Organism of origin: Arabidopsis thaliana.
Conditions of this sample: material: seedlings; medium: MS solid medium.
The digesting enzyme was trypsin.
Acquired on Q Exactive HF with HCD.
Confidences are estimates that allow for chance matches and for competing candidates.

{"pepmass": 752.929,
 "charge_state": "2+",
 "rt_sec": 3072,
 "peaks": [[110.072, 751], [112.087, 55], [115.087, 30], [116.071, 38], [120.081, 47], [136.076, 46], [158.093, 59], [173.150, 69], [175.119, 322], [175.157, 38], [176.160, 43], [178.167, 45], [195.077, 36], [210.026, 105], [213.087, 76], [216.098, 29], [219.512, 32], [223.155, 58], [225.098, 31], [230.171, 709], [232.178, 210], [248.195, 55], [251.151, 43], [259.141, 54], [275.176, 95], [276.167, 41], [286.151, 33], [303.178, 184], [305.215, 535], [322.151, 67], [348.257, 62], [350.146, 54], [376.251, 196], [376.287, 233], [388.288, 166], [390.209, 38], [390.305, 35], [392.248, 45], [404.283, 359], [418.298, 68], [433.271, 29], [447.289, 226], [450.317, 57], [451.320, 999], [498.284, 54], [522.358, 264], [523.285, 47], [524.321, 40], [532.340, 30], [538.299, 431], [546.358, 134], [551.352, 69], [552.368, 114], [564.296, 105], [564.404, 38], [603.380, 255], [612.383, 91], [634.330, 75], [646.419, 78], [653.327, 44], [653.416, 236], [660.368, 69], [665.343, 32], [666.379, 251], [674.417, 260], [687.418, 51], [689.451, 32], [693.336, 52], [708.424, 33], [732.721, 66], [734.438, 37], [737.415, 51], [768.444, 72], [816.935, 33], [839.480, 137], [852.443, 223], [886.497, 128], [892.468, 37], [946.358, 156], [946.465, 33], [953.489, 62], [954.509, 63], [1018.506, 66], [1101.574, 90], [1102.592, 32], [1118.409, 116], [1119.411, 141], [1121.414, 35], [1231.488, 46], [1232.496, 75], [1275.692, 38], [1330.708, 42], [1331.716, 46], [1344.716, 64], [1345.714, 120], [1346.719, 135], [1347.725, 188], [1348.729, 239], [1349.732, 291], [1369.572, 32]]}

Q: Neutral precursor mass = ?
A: The expression (m/z − 1.00728) × 2 evaluates to 1503.843 Da.

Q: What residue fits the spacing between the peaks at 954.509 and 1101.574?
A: Observed 147.065, residue mass 147.068, matched to phenylalanine (F).

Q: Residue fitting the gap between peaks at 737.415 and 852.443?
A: The gap amounts to 115.028; the matching residue is aspartate (D) at residue mass 115.027.

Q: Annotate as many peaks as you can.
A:
- 120.081: imm F
- 305.215: tag ion
- 376.287: a1+
- 404.283: b1+
- 451.320: y1+
- 551.352: b2+
- 552.368: y2+
- 653.416: y3+
- 666.379: b3+
- 737.415: b4+
- 768.444: y4+
- 839.480: y5+
- 852.443: b5+
- 953.489: b6+
- 954.509: y6+
- 1101.574: y7+

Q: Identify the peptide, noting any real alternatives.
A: (tmtpro)-VFDADTTK(tmtpro) 0.99

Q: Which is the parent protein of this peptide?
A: 26S proteasome non-ATPase regulatory subunit 12 homolog B (RPN5B, Q8VWK0), residues 180 to 187 (not unique: other genes encoding it, 3).

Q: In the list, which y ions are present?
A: y1, y2, y3, y4, y5, y6 and y7.

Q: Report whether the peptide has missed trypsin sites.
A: Count: 0.

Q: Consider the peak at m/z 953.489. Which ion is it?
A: m/z 953.489, ion b6+, the first 6 residues (VFDADT), charge 1+.